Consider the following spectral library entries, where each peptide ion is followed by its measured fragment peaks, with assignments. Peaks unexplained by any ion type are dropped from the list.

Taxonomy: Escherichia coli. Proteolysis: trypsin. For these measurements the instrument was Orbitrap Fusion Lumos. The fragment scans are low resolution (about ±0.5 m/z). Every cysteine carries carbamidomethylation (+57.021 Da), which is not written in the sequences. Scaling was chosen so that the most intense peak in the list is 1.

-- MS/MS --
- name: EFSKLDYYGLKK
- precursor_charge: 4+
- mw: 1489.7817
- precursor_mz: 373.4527
[129.1, 1.00][y(1)-H2O] [136.1, 0.73][imm(Y)] [147.1, 0.24][y(1)] [275.2, 0.12][y(2)]
[303.2, 0.11][b(5)²⁺] [445.3, 0.16][y(4)]
Estimated confidence: 0.98

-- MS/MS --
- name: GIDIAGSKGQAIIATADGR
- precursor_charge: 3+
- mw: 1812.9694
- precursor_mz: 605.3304
[157.1, 0.48][y(1)-H2O] [171.1, 0.65][b(2)] [175.2, 0.87][y(1)] [232.2, 1.00][y(2)]
[418.2, 0.37][y(4)] [519.2, 0.39][y(5)] [590.2, 0.98][y(6)] [703.3, 0.70][y(7)]
[887.4, 0.36][y(9)] [1072.5, 0.41][y(11)]
Estimated confidence: 0.99

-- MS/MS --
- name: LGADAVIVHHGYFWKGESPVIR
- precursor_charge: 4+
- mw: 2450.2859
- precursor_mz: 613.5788
[159.1, 0.38][imm(W)] [171.1, 0.35][b(2)] [175.1, 0.22][y(1)] [286.2, 0.19][y(5)²⁺]
[467.2, 0.13][y(4)-NH3] [484.3, 0.20][y(4)] [571.4, 0.41][y(5)] [700.3, 0.16][y(6)]
[757.3, 1.00][y(7)] [758.4, 0.37][y(7)+i] [788.4, 0.17][y(13)²⁺] [885.5, 0.34][y(8)]
[886.4, 0.14][y(8)+i] [1071.5, 0.17][y(9)] [1218.6, 0.14][y(10)] [1438.7, 0.29][y(12)]
[1439.6, 0.19][y(12)+i] [1575.7, 0.19][y(13)]
Estimated confidence: 0.99